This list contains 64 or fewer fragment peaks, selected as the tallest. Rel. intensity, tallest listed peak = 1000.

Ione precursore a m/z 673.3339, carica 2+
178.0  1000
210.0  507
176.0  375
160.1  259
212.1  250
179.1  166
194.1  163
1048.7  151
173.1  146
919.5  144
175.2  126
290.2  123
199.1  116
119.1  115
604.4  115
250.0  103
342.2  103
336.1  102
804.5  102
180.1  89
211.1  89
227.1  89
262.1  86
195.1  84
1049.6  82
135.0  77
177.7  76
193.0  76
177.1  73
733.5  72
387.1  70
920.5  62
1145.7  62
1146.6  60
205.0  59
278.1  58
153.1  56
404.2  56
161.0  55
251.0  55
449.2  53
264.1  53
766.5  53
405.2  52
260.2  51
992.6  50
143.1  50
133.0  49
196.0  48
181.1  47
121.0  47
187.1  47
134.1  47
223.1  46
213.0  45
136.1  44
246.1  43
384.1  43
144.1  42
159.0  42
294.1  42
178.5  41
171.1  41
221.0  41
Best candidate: SLPEDAETVTAGR (fairly high, 90%)
Molecular formula: C55H92N16O23
Monoisotopic mass: 1344.6521 Da
Precursor mass error: +0.8 ppm
Intensity explained: 17%
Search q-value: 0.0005
Assigned peaks: y1 at 175.2, y4 at 404.2, y6 at 604.4, y7 at 733.5, y8 at 804.5, y9 at 919.5, y10 at 1048.7, y11 at 1145.7, a2 at 173.1, y9+i at 920.5, y10+i at 1049.6

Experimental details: Digestion protease: trypsin. MS2 fragmentation method: HCD. The fragment scans are low resolution (about ±0.5 m/z).